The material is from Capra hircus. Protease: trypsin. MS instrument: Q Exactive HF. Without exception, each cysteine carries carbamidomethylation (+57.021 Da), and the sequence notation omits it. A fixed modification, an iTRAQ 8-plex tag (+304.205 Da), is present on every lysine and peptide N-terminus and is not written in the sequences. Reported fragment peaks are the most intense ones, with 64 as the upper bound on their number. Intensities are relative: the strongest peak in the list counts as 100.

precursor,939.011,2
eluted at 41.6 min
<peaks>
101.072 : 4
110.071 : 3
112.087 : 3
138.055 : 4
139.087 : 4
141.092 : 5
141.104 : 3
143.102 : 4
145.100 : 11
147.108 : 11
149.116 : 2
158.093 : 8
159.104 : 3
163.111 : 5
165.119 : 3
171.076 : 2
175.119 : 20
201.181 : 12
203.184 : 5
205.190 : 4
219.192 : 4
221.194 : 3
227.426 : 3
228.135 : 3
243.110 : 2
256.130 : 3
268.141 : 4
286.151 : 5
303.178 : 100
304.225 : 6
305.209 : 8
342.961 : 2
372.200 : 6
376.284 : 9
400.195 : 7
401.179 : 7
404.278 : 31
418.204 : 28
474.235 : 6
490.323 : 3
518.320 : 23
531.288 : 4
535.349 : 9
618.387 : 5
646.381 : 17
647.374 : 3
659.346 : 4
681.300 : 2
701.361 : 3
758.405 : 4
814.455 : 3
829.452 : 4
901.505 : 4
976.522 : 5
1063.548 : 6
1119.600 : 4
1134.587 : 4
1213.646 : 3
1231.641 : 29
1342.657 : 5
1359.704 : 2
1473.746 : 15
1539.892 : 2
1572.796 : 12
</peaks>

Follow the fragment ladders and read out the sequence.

The precursor sits at m/z 939.011 with charge 2+, so the neutral mass is 1876.007 Da.

Reading from the C-terminal end, the y series starts at water plus a proton (19.018):
y1 175.119: +156.101 = R
y 303.178: +128.059 = possibly Q, or A + G (order not shown)
y 418.204: +115.026 = a mass that would fit D
y 531.288: +113.084 = L/I
y 659.346: +128.058 = Q
y 758.405: +99.059 = V
y 829.452: +71.047 = A
y 976.522: +147.070 = F
y 1063.548: +87.026 = S
y 1134.587: +71.039 = A
y 1231.641: +97.054 = P
y 1359.704: +128.063 = Q
y 1473.746: +114.042 = N
From the last y ion up to MH+: 403.27 = V with the terminal +304.21

The b series goes from the N-terminus, and its starting value is a proton (1.007):
b1 404.278: +403.271 = V with the terminal +304.21
b2 518.320: +114.042 = N
b3 646.381: +128.061 = Q
b 901.505: +255.124 = a gap of unknown composition
b 1119.600: +218.095 = possibly A + F (order not shown)

Partial sequence: VNQPASFAVQL(115.026 Da)(128.059 Da)R. Any L could be I.

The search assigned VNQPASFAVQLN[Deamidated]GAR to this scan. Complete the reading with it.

N[Deamidated] accounts for the 115.026 gap (calc. 115.027).
GA accounts for the 128.059 gap (calc. 128.059).
Its calculated mass is 1876.011 Da, and the precursor gives 1876.007.

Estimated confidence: 0.99
What each peak is: 101.072 (imm. Q) | 112.087 (imm. R-NH3) | 158.093 (y1-NH3) | 175.119 (y1) | 228.135 (int. VQ) | 243.110 (int. NQ) | 256.130 (int. PAS) | 286.151 (y3-NH3) | 303.178 (y3) | 376.284 (a1) | 400.195 (y4-H2O) | 401.179 (y4-NH3) | 404.278 (b1) | 418.204 (y4) | 474.235 (int. PASFA) | 490.323 (a2) | 518.320 (b2) | 531.288 (y5) | 618.387 (a3) | 646.381 (b3) | 659.346 (y6) | 758.405 (y7) | 829.452 (y8) | 901.505 (b6) | 976.522 (y9) | 1063.548 (y10) | 1119.600 (b8) | 1134.587 (y11) | 1231.641 (y12) | 1342.657 (y13-NH3) | 1359.704 (y13) | 1473.746 (y14)